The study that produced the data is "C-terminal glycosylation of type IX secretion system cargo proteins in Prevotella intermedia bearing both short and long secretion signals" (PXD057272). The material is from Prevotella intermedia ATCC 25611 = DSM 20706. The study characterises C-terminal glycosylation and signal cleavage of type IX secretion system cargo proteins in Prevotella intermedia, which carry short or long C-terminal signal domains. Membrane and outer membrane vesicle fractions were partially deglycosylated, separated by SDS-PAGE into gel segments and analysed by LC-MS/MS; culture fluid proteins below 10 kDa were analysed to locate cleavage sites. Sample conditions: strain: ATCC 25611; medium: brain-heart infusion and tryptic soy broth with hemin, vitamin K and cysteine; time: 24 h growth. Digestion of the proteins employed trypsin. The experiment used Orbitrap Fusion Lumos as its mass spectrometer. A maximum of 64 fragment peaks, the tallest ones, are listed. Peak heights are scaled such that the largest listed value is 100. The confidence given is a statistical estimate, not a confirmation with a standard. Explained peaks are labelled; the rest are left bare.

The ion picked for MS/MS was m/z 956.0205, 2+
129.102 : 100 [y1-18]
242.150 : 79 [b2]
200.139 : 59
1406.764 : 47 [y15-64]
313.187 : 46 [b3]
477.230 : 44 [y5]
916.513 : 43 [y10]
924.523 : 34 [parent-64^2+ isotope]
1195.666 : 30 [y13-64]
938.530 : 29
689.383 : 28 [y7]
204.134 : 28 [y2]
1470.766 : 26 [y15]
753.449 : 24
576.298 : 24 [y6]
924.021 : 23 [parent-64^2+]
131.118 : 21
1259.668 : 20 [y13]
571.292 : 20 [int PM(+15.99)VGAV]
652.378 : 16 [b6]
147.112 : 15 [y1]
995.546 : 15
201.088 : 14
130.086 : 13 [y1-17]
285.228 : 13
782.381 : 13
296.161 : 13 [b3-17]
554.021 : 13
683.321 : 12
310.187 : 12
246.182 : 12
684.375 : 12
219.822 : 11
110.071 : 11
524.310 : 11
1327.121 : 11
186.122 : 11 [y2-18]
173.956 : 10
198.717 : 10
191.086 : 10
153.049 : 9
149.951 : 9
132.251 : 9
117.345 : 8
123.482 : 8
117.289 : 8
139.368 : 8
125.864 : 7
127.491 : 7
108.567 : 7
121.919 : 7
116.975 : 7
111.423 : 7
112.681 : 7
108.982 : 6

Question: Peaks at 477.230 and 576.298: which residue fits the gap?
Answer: A gap of 99.068 fits valine (V), residue mass 99.068.

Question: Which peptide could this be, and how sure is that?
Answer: LQAKPNPM(+15.99)VGAVIVSGEGK
ID confidence: 0.99
Other possibilities: none

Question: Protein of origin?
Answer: Riboflavin biosynthesis protein RibD (ribD, A0A2D3NCU1), residues 25 to 43; the same sequence is also encoded elsewhere (other genes: 1).

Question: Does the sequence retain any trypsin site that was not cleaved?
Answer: No missed sites.

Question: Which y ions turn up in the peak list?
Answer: y1, y2, y5, y6, y7, y10, y13 and y15.

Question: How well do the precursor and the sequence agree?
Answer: By calculation the m/z is 956.0220, which means an error of -1.6 ppm.